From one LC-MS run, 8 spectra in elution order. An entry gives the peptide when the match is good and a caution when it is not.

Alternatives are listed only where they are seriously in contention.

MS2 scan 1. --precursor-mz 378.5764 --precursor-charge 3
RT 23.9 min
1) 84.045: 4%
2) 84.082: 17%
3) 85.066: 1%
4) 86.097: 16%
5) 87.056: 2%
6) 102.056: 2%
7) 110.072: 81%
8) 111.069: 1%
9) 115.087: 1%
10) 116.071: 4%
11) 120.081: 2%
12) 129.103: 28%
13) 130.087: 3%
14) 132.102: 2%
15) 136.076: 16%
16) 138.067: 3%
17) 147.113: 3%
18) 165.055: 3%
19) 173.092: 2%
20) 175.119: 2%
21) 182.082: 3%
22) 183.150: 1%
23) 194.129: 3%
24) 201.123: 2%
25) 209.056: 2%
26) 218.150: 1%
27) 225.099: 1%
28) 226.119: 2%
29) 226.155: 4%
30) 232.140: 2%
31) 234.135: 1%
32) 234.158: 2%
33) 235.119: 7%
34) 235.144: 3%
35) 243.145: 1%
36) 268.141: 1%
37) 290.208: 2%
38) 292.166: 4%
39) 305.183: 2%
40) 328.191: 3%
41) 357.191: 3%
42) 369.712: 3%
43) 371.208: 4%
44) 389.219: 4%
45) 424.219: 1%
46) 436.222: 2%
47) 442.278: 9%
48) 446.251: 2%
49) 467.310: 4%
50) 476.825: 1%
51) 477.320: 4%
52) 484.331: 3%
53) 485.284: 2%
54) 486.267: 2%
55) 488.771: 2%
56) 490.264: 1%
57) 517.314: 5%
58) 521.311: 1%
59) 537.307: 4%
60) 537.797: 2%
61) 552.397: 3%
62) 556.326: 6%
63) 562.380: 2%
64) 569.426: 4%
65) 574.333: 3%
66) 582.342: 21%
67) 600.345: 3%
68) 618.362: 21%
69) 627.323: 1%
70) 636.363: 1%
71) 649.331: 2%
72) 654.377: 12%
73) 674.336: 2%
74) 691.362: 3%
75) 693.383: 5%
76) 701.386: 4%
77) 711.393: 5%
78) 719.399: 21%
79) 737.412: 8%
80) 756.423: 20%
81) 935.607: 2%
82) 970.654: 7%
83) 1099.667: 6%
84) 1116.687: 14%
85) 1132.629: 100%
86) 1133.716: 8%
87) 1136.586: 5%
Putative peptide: KRAKILNKY (fairly confident)
Mass error: -0.6 ppm; Bonds covered: 4 of 8
Fragment matches: {"imm. K-NH3": 84.082, "imm. Y": 136.076, "imm. L/I": 86.097, "parent": 1133.716, "y2-H2O": 292.166, "y4": 537.307, "b4-NH3": 467.310, "y1": 182.082, "b4": 484.331, "b5-H2O²⁺": 290.208, "imm. N": 87.056, "b8-NH3": 935.607, "b4-NH3²⁺": 234.158, "y3": 424.219, "b8²⁺": 476.825}

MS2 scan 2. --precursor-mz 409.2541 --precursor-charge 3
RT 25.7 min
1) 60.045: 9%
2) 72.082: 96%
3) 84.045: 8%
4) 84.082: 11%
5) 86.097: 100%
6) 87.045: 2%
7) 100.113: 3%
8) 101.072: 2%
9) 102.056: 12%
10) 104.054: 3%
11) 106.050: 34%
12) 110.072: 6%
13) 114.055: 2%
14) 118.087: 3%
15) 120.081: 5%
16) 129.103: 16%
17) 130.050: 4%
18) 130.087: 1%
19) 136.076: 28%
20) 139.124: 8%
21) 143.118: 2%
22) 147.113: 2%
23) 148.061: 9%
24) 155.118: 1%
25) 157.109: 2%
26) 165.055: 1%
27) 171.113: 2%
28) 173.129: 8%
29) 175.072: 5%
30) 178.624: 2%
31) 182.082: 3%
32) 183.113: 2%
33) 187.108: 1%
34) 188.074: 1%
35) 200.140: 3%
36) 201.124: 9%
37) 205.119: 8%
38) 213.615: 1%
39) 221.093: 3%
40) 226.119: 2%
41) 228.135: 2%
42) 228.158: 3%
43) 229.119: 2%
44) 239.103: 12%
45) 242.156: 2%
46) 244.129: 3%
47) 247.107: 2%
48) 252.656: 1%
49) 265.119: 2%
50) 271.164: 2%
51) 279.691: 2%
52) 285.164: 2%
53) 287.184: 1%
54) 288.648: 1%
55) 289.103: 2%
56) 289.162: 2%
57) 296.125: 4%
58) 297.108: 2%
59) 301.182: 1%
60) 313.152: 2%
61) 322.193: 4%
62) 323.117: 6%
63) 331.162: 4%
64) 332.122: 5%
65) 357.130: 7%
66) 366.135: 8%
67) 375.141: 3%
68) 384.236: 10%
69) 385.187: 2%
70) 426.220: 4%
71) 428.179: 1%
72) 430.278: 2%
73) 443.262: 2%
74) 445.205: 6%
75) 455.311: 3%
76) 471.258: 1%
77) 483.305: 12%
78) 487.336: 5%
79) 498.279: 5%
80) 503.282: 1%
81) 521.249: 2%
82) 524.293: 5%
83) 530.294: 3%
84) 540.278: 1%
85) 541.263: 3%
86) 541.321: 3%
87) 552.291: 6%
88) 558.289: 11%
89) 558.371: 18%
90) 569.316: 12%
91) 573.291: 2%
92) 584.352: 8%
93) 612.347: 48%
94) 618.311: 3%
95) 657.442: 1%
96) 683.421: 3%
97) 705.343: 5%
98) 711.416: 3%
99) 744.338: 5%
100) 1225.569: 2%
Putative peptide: GRVGQAVALRAK (fairly confident)
Mass error: -0.8 ppm; Bonds covered: 5 of 11
Fragment matches: {"imm. L/I": 86.097, "imm. V": 72.082, "y5": 558.371, "y1-H2O": 129.103, "b6": 569.316, "imm. K-NH3": 84.082, "y2-NH3": 201.124, "imm. Q-NH3": 84.045, "b6-NH3": 552.291, "y4": 487.336, "b5": 498.279, "y2-H2O": 200.140, "a6": 541.321, "imm. Q": 101.072, "b6²⁺": 285.164, "y1": 147.113, "y5²⁺": 279.691, "y6": 657.442, "y1-NH3": 130.087}

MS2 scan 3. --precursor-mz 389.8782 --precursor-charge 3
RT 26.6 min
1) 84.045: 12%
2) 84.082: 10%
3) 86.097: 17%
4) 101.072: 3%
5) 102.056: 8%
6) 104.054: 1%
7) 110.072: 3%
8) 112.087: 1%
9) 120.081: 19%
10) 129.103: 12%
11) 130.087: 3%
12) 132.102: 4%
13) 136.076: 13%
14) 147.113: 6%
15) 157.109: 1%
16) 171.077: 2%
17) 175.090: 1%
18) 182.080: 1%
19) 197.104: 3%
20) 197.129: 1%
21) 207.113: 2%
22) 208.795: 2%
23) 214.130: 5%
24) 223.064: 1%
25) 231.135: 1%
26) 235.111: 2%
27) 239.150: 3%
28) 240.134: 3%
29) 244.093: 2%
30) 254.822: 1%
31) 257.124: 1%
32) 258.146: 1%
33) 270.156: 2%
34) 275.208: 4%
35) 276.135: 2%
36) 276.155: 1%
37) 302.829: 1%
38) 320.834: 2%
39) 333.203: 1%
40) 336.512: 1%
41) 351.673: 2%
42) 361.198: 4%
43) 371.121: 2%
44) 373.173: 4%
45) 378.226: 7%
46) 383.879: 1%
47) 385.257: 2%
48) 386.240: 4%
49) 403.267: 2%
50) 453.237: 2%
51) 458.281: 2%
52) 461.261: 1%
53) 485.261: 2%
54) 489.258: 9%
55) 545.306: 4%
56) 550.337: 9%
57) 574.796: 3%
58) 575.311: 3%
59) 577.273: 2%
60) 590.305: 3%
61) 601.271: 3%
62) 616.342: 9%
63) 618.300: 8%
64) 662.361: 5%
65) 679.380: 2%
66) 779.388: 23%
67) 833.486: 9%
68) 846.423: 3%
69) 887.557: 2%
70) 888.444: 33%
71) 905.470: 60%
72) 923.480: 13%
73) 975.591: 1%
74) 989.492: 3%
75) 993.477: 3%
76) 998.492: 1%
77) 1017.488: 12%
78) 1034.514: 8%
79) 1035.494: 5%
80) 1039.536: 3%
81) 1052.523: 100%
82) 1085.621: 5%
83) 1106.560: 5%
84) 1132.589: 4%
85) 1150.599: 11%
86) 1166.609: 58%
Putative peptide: GRFQEFQKK (fairly confident)
Mass error: -5.9 ppm; Bonds covered: 7 of 8
Fragment matches: {"imm. F": 120.081, "y1-H2O": 129.103, "imm. E-H2O": 84.045, "imm. K-NH3": 84.082, "b4": 489.258, "y4": 550.337, "imm. E": 102.056, "b5": 618.300, "y1": 147.113, "b2": 214.130, "y2": 275.208, "y3-NH3": 386.240, "b3": 361.198, "b2-NH3": 197.104, "b5-NH3": 601.271, "imm. Q": 101.072, "a5": 590.305, "y1-NH3": 130.087, "y3-H2O": 385.257, "y3": 403.267, "y5": 679.380, "parent-H2O³⁺": 383.879, "a3": 333.203, "imm. R-NH3": 112.087, "a4": 461.261}

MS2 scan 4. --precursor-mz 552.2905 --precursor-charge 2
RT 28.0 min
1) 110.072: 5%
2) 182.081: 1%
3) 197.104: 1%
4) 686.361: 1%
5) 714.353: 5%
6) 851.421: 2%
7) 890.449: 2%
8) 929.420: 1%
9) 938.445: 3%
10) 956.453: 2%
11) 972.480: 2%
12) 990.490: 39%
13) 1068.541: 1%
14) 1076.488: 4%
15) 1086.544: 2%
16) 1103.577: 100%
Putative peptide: GRMNQGTARL (tentative)
Fragment matches: {"parent": 1103.577, "b9": 972.480, "y8": 890.449, "b2-NH3": 197.104}

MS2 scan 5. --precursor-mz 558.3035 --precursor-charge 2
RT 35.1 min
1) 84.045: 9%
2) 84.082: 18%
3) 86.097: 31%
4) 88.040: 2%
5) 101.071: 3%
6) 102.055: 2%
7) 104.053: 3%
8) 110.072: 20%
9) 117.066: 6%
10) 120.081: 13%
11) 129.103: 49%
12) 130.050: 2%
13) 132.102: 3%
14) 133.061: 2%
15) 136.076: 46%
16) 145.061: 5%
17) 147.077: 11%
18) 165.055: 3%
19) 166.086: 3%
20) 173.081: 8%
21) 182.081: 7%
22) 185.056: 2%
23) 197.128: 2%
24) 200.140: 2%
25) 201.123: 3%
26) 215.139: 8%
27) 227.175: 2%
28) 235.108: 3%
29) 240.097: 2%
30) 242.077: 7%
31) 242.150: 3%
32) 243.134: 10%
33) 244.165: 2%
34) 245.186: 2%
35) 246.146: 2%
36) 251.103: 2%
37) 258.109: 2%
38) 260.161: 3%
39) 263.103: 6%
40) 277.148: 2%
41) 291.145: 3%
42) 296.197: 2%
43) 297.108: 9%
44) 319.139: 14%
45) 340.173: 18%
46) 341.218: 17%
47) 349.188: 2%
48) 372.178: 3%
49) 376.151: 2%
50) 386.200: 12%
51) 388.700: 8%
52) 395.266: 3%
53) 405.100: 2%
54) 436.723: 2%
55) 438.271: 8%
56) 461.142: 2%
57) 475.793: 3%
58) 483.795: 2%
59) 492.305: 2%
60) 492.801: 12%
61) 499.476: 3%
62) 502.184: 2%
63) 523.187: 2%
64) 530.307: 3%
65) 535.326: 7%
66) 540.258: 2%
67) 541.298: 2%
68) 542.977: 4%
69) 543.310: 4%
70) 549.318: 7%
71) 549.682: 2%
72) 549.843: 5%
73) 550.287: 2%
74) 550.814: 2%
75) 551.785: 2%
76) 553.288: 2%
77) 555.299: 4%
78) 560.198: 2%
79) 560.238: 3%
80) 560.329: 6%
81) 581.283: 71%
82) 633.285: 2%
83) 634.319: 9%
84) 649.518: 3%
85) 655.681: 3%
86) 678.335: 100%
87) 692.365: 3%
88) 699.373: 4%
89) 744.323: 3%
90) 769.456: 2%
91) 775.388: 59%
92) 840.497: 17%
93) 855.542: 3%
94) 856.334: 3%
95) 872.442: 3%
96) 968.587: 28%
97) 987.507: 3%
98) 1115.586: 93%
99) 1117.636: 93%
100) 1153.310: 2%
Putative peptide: NRFYPPPPK (fairly confident)
Mass error: +0.1 ppm; Bonds covered: 4 of 8
Fragment matches: {"b5": 678.335, "b4": 581.283, "b6": 775.388, "y1-H2O": 129.103, "imm. Y": 136.076, "imm. K-NH3": 84.082, "y3": 341.218, "imm. F": 120.081, "y4": 438.271, "y5": 535.326, "b4²⁺": 291.145, "b7": 872.442, "a4": 553.288, "b7²⁺": 436.723, "y2": 244.165}

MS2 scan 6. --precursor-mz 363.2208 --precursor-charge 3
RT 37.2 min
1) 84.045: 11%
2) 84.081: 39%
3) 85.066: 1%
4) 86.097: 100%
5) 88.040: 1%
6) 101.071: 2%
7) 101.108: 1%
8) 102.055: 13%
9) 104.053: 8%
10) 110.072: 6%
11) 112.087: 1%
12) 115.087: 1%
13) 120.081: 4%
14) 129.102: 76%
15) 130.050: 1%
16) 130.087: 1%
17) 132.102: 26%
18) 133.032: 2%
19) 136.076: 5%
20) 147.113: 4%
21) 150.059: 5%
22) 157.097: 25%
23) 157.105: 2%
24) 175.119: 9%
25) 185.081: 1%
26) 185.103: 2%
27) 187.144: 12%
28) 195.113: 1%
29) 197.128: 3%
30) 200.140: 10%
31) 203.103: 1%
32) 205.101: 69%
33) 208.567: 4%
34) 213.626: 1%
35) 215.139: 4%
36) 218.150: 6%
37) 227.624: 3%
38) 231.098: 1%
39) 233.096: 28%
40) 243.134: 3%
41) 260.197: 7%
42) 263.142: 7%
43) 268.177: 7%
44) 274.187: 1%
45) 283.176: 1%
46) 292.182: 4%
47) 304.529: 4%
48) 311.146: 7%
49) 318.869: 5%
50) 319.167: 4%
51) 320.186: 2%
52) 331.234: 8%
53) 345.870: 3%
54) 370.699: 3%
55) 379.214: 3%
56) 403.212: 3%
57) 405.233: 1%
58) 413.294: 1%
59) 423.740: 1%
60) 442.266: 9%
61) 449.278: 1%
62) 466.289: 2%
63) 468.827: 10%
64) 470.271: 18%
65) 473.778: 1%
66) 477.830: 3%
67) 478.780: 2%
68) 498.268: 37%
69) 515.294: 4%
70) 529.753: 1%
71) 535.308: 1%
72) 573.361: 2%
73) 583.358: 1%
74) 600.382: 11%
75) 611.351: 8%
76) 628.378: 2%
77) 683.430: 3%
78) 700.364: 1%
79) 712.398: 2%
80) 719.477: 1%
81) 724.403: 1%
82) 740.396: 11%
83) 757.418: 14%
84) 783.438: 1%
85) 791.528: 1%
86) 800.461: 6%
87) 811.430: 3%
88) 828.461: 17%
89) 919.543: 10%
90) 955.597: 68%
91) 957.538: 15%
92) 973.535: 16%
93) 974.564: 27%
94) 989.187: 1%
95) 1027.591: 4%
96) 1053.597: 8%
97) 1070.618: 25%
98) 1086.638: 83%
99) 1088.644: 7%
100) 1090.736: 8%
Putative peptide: KRTELEAKL (confident)
Mass error: +0.8 ppm; Bonds covered: 5 of 8
Fragment matches: {"imm. L/I": 86.097, "imm. K-NH3": 84.081, "b4-NH3": 498.268, "y1": 132.102, "b8-NH3²⁺": 470.271, "b7": 828.461, "b6": 757.418, "imm. E": 102.055, "imm. E-H2O": 84.045, "a5": 600.382, "b6-NH3": 740.396, "y4-H2O": 442.266, "y3": 331.234, "b5-NH3": 611.351, "y2": 260.197, "b2-NH3": 268.177, "a7": 800.461, "b4": 515.294, "b7-NH3": 811.430, "b6²⁺": 379.214, "b6-NH3²⁺": 370.699, "b8²⁺": 478.780, "y5": 573.361, "b5": 628.378, "imm. R-NH3": 112.087, "a1": 101.108}

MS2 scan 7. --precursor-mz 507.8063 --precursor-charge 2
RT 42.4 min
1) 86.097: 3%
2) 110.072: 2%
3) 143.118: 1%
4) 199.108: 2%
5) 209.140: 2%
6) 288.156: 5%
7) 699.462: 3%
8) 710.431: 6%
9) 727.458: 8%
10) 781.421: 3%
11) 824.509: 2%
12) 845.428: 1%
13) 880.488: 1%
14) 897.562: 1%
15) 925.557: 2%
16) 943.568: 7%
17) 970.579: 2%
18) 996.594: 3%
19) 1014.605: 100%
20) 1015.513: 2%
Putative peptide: RRSTILPTA (fairly confident)
Mass error: -0.1 ppm; Bonds covered: 3 of 8
Fragment matches: {"parent": 1014.605, "b6": 727.458, "b6-NH3": 710.431, "y3": 288.156, "a6": 699.462, "imm. L/I": 86.097, "b7": 824.509, "b8": 925.557, "a8": 897.562}

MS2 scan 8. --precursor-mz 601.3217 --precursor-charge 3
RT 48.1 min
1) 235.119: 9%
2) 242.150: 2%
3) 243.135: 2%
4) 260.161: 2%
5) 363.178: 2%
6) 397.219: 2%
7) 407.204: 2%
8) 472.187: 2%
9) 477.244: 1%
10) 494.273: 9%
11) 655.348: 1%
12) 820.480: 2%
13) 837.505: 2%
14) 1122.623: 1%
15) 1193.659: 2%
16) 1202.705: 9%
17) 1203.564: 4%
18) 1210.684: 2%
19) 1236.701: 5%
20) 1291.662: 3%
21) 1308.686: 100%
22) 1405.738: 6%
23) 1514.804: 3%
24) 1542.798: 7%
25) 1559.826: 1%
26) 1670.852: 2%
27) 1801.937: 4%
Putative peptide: RRIPVSQPGMADPHQL (fairly confident)
Mass error: +0.9 ppm; Bonds covered: 7 of 15
Fragment matches: {"b12": 1308.686, "y4": 494.273, "int. PH": 235.119, "b14": 1542.798, "b13": 1405.738, "a14": 1514.804, "b12-NH3": 1291.662, "b15": 1670.852, "y2-H2O": 242.150, "b7-NH3": 820.480, "b7": 837.505, "int. PGMAD": 472.187, "y2-NH3": 243.135, "y3": 397.219, "y2": 260.161, "int. PHQ": 363.178, "b11": 1193.659, "b10": 1122.623, "y4-NH3": 477.244}

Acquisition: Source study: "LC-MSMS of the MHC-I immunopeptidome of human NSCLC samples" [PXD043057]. Biological source: Homo sapiens. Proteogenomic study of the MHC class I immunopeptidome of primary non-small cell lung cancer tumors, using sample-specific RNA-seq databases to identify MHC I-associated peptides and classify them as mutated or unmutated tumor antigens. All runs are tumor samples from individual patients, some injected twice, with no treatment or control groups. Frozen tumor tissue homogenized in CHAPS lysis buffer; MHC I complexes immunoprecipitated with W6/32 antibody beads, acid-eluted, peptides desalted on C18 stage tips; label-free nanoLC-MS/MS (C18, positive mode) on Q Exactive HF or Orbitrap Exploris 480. Sample conditions: material: lung tumor tissue; clinical group: non-small cell lung carcinoma; extract: MHC class I immunoprecipitation (W6/32), eluted peptides. Digestion enzyme: none used.